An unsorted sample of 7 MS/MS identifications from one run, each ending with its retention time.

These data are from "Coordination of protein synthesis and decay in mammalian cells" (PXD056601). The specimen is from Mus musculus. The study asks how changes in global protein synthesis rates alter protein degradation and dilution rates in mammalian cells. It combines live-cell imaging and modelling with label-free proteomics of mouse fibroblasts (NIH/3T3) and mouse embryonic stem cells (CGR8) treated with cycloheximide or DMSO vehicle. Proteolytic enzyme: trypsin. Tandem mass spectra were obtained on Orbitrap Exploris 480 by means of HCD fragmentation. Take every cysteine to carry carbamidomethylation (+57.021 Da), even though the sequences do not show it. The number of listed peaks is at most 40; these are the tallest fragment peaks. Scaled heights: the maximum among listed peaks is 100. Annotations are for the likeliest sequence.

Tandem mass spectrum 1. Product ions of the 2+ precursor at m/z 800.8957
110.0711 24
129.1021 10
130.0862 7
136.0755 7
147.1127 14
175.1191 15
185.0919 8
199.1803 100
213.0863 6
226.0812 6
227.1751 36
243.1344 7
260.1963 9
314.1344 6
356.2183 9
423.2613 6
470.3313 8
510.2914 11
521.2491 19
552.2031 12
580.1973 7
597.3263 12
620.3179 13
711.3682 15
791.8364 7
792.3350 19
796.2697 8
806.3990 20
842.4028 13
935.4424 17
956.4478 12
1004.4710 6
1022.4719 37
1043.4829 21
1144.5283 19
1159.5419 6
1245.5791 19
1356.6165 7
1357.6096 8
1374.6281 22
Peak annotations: y1 at 147.1127, y2 at 260.1963, y3 at 423.2613, y4 at 510.2914, y5 at 597.3263, y6 at 711.3682, y7 at 842.4028, y8 at 956.4478, y9 at 1043.4829, y10 at 1144.5283, y11 at 1245.5791, y12 at 1374.6281, b2 at 227.1751, b3 at 356.2183, b9 at 1004.4710, y1-H2O at 129.1021, y1-NH3 at 130.0862, y12-H2O at 1356.6165, a2 at 199.1803, int. IE at 243.1344, imm(Y) at 136.0755, y12-H2O 13C at 1357.6096
Sequence: LIETTSNMNSSYIK
Assignment confidence: very strong
tR = 77.3 min

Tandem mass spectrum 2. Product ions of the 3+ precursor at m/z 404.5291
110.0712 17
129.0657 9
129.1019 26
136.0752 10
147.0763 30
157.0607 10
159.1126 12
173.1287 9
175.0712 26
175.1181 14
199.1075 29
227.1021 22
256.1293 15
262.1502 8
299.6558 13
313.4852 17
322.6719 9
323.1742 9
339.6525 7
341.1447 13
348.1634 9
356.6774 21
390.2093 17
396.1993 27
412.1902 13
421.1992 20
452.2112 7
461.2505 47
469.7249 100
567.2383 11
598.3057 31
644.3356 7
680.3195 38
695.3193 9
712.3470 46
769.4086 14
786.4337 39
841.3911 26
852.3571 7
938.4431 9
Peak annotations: y1 at 175.1181, y2 at 262.1502, y3 at 390.2093, y4 at 461.2505, y5 at 598.3057, y5++ at 299.6558, y6 at 712.3470, y6++ at 356.6774, y7 at 841.3911, y7++ at 421.1992, y8 at 938.4431, y8++ at 469.7249, y8+++ at 313.4852, b2 at 175.0712, y6-NH3 at 695.3193, y6-NH3++ at 348.1634, y7-H2O++ at 412.1902, b2-H2O at 157.0607, b3-H2O at 256.1293, a2 at 147.0763, int. PE-CO at 199.1075, int. PE at 227.1021, int. PEN at 341.1447, imm(H) at 110.0712
Sequence: SSVPENHAQSR
Assignment confidence: very strong
tR = 30.2 min

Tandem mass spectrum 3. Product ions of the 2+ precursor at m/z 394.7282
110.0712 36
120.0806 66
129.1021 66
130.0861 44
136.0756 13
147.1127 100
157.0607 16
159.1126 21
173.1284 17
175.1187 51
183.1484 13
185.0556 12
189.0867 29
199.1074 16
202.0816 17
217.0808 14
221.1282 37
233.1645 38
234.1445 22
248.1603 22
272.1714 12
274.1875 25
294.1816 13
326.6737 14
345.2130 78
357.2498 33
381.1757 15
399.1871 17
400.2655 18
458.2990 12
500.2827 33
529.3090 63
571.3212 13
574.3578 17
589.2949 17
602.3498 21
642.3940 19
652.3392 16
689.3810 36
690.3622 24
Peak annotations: y1 at 147.1127, y3 at 357.2498, y4 at 458.2990, y6 at 602.3498, y7 at 689.3810, y1-H2O at 129.1021, y1-NH3 at 130.0861, a2 at 159.1126
Sequence: VSSGTPIK
Assignment confidence: very strong
tR = 39.3 min

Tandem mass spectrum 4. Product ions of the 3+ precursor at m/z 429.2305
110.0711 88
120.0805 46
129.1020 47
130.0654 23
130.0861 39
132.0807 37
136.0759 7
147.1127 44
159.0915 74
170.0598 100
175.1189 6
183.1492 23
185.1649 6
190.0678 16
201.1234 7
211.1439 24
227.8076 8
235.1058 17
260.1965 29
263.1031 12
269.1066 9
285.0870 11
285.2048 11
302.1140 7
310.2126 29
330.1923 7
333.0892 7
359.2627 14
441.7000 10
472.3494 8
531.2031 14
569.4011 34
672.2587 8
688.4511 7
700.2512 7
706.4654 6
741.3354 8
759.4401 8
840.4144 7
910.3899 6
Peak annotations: y1 at 147.1127, y2 at 260.1965, y3 at 359.2627, y4 at 472.3494, y5 at 569.4011, y5++ at 285.2048, y6 at 706.4654, b2 at 302.1140, y1-H2O at 129.1020, y1-NH3 at 130.0861, int. PI-CO at 183.1492, int. PI at 211.1439, int. DF-CO at 235.1058, int. DF at 263.1031, int. MH at 269.1066, int. PIV at 310.2126, int. DFMH at 531.2031, imm(H) at 110.0711, imm(F) at 120.0805, imm(W) at 159.0915
Sequence: WDFMHPIVLK
Assignment confidence: very strong
tR = 117.1 min

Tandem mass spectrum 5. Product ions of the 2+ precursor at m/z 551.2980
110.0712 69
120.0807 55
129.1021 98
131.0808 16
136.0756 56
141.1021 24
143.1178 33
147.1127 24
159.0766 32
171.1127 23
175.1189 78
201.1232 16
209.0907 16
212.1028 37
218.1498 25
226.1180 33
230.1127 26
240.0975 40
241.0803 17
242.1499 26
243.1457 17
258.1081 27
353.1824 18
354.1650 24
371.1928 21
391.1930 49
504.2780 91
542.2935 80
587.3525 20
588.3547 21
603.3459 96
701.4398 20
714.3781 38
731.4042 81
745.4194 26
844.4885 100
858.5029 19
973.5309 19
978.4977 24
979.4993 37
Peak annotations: y1 at 175.1189, y3 at 391.1930, y4 at 504.2780, y5 at 603.3459, y6 at 731.4042, y7 at 844.4885, y8 at 973.5309, b2 at 258.1081, b3 at 371.1928, y6-NH3 at 714.3781, b2-H2O at 240.0975, b2-NH3 at 241.0803, b3-H2O at 353.1824, b3-NH3 at 354.1650, a2 at 230.1127, p-H2O++ at 542.2935, int. LS at 201.1232, int. LQ at 242.1499
Sequence: QELQVLSER
Assignment confidence: very strong
tR = 73.0 min

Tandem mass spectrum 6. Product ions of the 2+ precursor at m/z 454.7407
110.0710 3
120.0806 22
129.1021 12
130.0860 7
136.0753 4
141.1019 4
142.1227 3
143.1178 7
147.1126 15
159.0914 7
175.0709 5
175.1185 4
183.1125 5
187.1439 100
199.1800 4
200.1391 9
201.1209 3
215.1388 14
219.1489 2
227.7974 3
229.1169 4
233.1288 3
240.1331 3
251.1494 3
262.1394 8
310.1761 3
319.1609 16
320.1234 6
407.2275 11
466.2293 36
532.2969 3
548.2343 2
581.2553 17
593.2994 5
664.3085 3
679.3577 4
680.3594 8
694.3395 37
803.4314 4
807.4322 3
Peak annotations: y1 at 147.1126, y2 at 262.1394, y3 at 319.1609, y4 at 466.2293, y5 at 581.2553, y6 at 694.3395, b2 at 215.1388, y1-H2O at 129.1021, y1-NH3 at 130.0860, a2 at 187.1439, int. LD at 229.1169, int. DFG at 320.1234, imm(F) at 120.0806
Sequence: TLLDFGDK
Assignment confidence: very strong
tR = 90.1 min

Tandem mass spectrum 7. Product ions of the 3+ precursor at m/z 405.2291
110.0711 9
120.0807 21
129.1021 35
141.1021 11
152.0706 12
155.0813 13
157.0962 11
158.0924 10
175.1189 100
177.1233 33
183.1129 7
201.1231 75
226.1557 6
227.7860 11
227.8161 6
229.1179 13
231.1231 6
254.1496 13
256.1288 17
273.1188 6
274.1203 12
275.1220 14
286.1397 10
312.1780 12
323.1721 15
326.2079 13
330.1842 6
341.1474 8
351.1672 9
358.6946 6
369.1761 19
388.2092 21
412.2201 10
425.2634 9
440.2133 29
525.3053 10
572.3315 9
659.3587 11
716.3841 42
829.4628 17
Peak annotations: y1 at 175.1189, y2 at 312.1780, y3 at 425.2634, y4 at 572.3315, y5 at 659.3587, y5++ at 330.1842, y6 at 716.3841, y6++ at 358.6946, y7 at 829.4628, b2 at 229.1179, b3 at 286.1397, y1-NH3 at 158.0924, a2 at 201.1231, int. GV-CO at 129.1021, int. GV at 157.0962, imm(H) at 110.0711, imm(F) at 120.0807
Sequence: DLGVLGSFIHR
Assignment confidence: very strong
tR = 114.6 min